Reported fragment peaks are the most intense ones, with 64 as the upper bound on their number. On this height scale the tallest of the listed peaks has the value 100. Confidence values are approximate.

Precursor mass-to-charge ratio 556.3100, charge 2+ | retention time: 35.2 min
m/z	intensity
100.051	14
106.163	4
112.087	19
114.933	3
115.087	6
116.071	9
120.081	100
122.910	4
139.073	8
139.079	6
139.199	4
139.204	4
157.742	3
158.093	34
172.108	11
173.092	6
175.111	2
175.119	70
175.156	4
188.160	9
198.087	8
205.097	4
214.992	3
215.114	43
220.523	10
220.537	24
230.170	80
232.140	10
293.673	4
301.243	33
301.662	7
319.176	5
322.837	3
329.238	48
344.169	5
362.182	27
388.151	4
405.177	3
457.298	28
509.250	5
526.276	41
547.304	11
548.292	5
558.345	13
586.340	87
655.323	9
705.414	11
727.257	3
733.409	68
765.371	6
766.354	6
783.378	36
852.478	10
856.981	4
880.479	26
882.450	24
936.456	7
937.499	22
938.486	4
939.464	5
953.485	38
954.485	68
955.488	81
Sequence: (+229.16)-VQEFFGR
Probability: 99%
Modifications: a TMT 6/10/11-plex tag on the N-terminus
Matched intensity: 67%
Bond coverage: 6 of 6
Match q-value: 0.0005
Protein's organism: Oceanidesulfovibrio marinus
Residues whose order the peaks leave open: none
Identified fragments:
* 120.081 = Imm-F
* 586.340 = b_3
* 230.170 = tag ion
* 175.119 = y_1
* 733.409 = b_4
* 329.238 = b_1
* 215.114 = y_2-NH3
* 526.276 = y_4
* 783.378 = y_6
* 158.093 = y_1-NH3
* 301.243 = a_1
* 457.298 = b_2
* 362.182 = y_3-NH3
* 880.479 = b_5
* 937.499 = b_6
* 112.087 = Imm-R-NH3
* 558.345 = a_3
* 705.414 = a_4
* 547.304 = parent-H2O++
* 232.140 = y_2
* 852.478 = a_5
* 655.323 = y_5
* 765.371 = y_6-H2O
* 766.354 = y_6-NH3
* 509.250 = y_4-NH3
* 205.097 = FG internal
* 405.177 = QEF internal

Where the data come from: Organism: Oceanidesulfovibrio marinus. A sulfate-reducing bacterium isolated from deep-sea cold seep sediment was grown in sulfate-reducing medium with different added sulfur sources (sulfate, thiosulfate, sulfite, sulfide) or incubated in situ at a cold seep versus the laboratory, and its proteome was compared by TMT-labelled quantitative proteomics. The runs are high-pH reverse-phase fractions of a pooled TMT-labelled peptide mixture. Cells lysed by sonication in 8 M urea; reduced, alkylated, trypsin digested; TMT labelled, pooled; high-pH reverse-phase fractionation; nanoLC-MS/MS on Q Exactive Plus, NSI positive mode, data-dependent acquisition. The sample: run type: fraction series; strain: CS1; material: cells. Proteins were subjected to digestion with trypsin. The mass spectrometer used was Q Exactive Plus, with HCD as the fragmentation method.